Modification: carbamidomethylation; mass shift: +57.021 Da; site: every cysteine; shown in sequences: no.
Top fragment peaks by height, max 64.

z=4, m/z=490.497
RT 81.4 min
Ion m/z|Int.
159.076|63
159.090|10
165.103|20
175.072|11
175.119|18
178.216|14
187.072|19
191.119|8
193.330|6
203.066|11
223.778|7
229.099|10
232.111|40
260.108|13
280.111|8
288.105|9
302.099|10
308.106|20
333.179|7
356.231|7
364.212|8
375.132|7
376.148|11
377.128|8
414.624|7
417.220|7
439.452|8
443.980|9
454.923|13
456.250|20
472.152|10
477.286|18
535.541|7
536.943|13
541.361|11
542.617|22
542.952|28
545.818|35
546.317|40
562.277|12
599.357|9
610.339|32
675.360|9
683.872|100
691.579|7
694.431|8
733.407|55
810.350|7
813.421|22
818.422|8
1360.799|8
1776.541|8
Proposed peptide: DAFCVFEHNQGLPLRR
Confidence: 99%
Modifications: only the fixed ones; Calculated mass: 1957.9581 Da; Explained intensity: 68%; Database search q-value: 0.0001; Neutral mass: 1957.959 Da; Order not fixed by the main ion series: D1-A2, N9-L12, P13-R15
Interpreted peaks: 159.076 -> a2 | 175.119 -> y1 | 187.072 -> b2 | 232.111 -> CV-CO internal | 260.108 -> CV internal | 280.111 -> FC-CO internal | 308.106 -> FC internal | 364.212 -> y9+++ | 443.980 -> y14++++ | 456.250 -> y11+++ | 477.286 -> y8++ | 541.361 -> y4 | 542.617 -> y13+++ | 542.952 -> y13+++ M+1 | 545.818 -> y9++ | 546.317 -> y9++ M+1 | 610.339 -> y10++ | 675.360 -> y11-NH3++ | 683.872 -> y11++ | 694.431 -> y6-NH3 | 733.407 -> y12++ | 813.421 -> y13++

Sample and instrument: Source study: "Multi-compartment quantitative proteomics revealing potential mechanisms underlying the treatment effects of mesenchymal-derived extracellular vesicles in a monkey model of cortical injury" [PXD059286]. Sample from Macaca mulatta. Sample details: material: depleted plasma; health: cortical injury of primary motor cortex; time: 14 days after injury (before second infusion). Proteins were cut into peptides with trypsin. These are HCD spectra acquired on Orbitrap Fusion Lumos.